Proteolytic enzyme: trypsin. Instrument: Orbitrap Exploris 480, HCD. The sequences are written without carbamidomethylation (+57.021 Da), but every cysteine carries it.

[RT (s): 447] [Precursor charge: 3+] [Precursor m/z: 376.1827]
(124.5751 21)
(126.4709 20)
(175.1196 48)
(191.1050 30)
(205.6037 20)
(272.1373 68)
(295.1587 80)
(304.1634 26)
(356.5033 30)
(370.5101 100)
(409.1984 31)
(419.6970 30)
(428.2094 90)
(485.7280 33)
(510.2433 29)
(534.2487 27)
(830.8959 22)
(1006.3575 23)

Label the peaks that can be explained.
175.12: y1 +R, 304.16: y2 +E, 295.16: y4++ +ER, 428.21: y6++ +HE, 485.73: y7++ +D, 272.14: b2 +RD, 409.20: b3 +H, 419.70: y6-NH3++, 370.51: p-NH3+++

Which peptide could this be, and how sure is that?
RDHEERER, probability 0.99